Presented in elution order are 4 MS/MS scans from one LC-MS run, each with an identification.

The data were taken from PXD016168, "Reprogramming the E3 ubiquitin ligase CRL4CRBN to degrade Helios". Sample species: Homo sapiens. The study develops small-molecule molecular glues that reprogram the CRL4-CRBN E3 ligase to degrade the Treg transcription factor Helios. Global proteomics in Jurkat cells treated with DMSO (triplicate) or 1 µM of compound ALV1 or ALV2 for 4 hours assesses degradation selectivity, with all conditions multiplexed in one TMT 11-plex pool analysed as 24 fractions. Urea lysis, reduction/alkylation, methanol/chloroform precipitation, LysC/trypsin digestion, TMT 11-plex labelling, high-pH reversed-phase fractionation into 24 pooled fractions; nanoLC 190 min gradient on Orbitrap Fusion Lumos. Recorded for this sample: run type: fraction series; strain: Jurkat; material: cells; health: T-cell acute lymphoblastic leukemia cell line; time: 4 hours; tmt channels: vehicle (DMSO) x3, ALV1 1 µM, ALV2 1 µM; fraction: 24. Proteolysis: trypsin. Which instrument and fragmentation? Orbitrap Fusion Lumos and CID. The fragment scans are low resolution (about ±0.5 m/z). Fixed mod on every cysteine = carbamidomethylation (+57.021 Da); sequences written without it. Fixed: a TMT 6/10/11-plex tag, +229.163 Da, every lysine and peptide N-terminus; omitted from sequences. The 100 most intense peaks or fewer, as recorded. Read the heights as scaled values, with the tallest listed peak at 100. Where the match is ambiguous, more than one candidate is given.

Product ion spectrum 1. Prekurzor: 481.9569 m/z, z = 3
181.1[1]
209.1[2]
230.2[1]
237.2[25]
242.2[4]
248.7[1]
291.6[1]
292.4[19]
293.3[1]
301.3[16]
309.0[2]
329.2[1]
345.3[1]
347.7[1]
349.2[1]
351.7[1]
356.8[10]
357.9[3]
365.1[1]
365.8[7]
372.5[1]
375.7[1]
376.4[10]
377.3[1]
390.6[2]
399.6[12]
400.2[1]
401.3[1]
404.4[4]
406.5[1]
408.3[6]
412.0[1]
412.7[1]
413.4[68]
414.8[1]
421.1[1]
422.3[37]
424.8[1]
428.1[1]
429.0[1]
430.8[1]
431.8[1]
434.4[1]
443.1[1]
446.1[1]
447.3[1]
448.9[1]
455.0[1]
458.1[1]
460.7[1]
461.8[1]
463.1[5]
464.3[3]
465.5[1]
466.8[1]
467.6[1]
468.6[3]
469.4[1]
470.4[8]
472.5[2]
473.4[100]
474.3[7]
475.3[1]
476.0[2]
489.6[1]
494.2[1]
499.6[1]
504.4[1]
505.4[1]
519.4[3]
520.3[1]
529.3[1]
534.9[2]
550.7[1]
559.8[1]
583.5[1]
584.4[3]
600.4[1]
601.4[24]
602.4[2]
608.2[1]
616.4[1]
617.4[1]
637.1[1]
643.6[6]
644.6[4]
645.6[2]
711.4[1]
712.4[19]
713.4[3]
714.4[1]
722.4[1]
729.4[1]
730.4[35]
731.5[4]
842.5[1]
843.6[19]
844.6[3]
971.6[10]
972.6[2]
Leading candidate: ALDNSLQPK [strong, 90%]
Calculated mass: 1442.8499 Da
Cleavages seen: 5 of 8
Observed mass: 1442.849 Da
Identified fragments: 376.4 y1; 473.4 y2; 237.2 y2++; 601.4 y3; 301.3 b1; 730.4 b5; 365.8 b5++; 843.6 b6; 422.3 b6++; 971.6 b7; 584.4 y3-NH3; 712.4 b5-H2O; 356.8 b5-H2O++; 413.4 b6-H2O++; 476.0 precursor-H2O+++; 377.3 y1 isotope; 474.3 y2 isotope; 602.4 y3 isotope; 731.5 b5 isotope; 844.6 b6 isotope; 972.6 b7 isotope

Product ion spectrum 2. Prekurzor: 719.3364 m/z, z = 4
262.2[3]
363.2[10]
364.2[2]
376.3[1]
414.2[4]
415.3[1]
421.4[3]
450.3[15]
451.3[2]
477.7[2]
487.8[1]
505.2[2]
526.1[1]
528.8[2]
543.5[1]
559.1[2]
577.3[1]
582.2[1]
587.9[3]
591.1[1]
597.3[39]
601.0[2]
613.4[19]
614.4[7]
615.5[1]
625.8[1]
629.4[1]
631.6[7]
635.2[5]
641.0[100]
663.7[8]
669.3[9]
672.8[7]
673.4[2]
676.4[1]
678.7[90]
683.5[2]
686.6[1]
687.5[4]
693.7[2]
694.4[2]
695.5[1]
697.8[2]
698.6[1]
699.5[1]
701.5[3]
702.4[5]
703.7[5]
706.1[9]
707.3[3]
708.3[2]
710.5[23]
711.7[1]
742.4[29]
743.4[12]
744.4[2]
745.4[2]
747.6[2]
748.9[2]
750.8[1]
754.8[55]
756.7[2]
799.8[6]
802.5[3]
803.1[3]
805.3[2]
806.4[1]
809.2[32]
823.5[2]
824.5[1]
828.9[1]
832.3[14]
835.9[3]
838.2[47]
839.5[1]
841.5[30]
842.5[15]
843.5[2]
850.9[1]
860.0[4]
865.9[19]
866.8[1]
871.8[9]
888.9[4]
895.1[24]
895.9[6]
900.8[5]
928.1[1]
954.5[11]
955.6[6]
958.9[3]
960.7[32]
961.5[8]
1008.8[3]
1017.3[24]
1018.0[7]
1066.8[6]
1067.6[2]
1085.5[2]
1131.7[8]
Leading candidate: YHFLHSADGEGCANMLVEYSTSR isolated at M+1 [very strong, 99%]
Calculated mass: 2872.3112 Da
Cleavages seen: 11 of 22
Organism: Homo sapiens
Observed mass: 2873.316 Da (M+1 peak)
Identified fragments: 262.2 y2; 363.2 y3; 450.3 y4; 613.4 y5; 742.4 y6; 841.5 y7; 954.5 y8; 809.2 y14++; 802.5 b12++; 838.2 b13++; 597.3 b14+++; 960.7 b15++; 641.0 b15+++; 1017.3 b16++; 678.7 b16+++; 754.8 b18+++; 871.8 b21+++; 895.1 y16++ or b14++; 364.2 y3 isotope; 451.3 y4 isotope; 614.4 y5 isotope; 743.4 y6 isotope; 842.5 y7 isotope; 955.6 y8 isotope

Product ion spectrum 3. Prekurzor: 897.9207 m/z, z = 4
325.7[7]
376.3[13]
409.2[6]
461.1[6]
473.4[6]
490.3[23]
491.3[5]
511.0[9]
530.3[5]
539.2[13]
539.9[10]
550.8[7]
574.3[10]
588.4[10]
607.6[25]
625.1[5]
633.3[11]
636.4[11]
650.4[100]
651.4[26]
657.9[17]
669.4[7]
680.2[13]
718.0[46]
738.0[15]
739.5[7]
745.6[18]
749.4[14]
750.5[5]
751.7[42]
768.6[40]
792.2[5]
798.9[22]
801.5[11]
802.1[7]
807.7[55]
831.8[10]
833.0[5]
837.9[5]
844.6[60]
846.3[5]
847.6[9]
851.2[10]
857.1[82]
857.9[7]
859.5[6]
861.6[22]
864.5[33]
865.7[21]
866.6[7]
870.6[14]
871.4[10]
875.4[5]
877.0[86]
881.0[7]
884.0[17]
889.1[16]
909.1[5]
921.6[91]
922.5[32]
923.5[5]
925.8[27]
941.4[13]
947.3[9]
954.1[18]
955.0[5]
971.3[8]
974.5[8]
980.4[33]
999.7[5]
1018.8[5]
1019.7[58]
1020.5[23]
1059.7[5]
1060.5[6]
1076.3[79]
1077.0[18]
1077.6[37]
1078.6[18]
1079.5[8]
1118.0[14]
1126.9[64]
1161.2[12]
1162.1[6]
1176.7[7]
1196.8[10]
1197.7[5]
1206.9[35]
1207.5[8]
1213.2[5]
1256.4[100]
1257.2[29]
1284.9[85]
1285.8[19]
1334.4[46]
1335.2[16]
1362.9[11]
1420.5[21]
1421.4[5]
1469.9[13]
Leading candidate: NDDSRPWLTCSCQGMLTCVGVGDVCNK isolated at M+1 [strong, 90%]; NDDSRPWLTCSCQ(+0.98)GMLTCVGVGDVCNK [very weak, 10%]
Calculated mass: 3586.6501 Da
Cleavages seen: 19 of 26
Organism: Homo sapiens
Observed mass: 3587.654 Da (M+1 peak)
Identified fragments (top candidate): 376.3 y1; 490.3 y2; 650.4 y3; 325.7 y3++; 749.4 y4; 864.5 y5; 921.6 y6; 511.0 y7++; 1077.6 y8; 1176.7 y9; 574.3 b3; 409.2 b5++; 550.8 b7++; 607.6 b8++; 657.9 b9++; 738.0 b10++; 954.1 b14++; 1019.7 b15++; 1076.3 b16++; 1126.9 b17++; 1206.9 b18++; 1256.4 b19++; 1284.9 b20++; 1334.4 b21++; 1362.9 b22++; 1420.5 b23++; 1469.9 b24++; 473.4 y2-NH3; 1060.5 y8-NH3; 633.3 y3-NH3 or a4; 861.6 b12++ or y14-NH3++; 1118.0 b17-NH3++ or b17-H2O++; 491.3 y2 isotope; 651.4 y3 isotope; 750.5 y4 isotope; 922.5 y6 isotope; 1078.6 y8 isotope

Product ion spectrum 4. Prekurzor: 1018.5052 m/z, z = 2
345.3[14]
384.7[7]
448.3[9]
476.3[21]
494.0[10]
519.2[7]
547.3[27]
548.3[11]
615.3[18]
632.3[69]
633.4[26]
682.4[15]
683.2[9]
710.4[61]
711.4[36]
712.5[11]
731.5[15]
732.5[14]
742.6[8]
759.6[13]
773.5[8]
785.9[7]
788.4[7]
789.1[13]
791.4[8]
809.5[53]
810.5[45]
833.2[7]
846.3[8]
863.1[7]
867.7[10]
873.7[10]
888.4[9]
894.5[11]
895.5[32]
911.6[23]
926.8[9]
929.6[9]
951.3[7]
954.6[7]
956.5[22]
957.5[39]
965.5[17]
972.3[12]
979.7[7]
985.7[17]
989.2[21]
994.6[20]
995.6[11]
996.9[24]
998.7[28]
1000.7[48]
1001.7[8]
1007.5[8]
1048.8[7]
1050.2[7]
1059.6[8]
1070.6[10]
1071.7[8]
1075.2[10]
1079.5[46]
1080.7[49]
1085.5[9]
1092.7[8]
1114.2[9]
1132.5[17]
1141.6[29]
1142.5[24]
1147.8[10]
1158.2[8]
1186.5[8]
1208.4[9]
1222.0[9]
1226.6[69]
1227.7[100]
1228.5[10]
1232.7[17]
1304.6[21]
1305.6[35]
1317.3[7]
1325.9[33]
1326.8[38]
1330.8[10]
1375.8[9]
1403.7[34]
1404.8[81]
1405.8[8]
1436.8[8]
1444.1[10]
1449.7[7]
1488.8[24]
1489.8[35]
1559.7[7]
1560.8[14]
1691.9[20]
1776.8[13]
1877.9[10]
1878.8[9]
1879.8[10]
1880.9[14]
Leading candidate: DMAYVFGGAYVPLSCR isolated at M+1 [very strong, 99%]
Calculated mass: 2033.9906 Da
Cleavages seen: 10 of 15
Organism: Homo sapiens
Observed mass: 2034.996 Da (M+1 peak)
Identified fragments: 632.3 y5; 731.5 y6; 894.5 y7; 965.5 y8; 1079.5 y10; 1226.6 y11; 1325.9 y12; 1488.8 y13; 1559.7 y14; 846.3 y15++; 345.3 b1; 476.3 b2; 547.3 b3; 710.4 b4; 809.5 b5; 956.5 b6; 1070.6 b8; 1141.6 b9; 1304.6 b10; 1403.7 b11; 615.3 y5-NH3; 791.4 b5-H2O; 448.3 a2; 519.2 a3; 682.4 a4; 548.3 b3 isotope; 633.4 y5 isotope; 711.4 b4 isotope; 1071.7 b8 isotope; 1142.5 b9 isotope